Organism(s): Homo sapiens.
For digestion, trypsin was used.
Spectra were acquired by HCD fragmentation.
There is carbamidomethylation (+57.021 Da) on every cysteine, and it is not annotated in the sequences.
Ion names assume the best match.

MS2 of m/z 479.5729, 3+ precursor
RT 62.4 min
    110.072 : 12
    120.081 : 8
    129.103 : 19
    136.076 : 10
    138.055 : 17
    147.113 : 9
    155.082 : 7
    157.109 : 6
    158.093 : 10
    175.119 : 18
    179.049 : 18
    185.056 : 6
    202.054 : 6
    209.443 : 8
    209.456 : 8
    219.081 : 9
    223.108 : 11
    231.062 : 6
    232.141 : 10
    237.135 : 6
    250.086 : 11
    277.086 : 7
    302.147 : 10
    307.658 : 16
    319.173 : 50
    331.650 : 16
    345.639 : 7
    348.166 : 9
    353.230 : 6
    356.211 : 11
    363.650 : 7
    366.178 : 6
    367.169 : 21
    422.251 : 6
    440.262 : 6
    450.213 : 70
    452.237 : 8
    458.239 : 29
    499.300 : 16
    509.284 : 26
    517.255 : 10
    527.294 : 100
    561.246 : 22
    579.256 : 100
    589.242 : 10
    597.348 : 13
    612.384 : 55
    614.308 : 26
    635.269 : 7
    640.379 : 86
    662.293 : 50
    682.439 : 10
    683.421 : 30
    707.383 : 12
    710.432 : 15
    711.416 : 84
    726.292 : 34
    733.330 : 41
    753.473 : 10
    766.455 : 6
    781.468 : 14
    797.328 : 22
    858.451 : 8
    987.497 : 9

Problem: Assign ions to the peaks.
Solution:
  157.109 y1-H2O
  158.093 y1-NH3
  175.119 y1
  219.081 internal-AM(ox)
  232.141 y2
  237.135 b2-NH3
  277.086 internal-M(ox)E
  302.147 y3-NH3
  319.173 y3
  331.650 y6-CH4SO²⁺
  353.230 b3
  356.211 b7²⁺
  363.650 y6²⁺
  422.251 b4-H2O
  440.262 b4
  450.213 y4
  458.239 prec-CH4SO³⁺
  499.300 a5
  509.284 b5-H2O
  527.294 b5
  561.246 y5-H2O
  579.256 y5
  612.384 a6
  640.379 b6
  662.293 y6-CH4SO
  683.421 a7
  711.416 b7
  726.292 y6
  733.330 y7-CH4SO
  797.328 y7
  858.451 b8
  987.497 b9

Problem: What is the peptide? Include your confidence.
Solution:
- RPVSSIAM(ox)EMSGR (confidence 0.99)

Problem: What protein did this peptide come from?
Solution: Mucin-21 (MUC21, Q5SSG8), residues 550 to 562.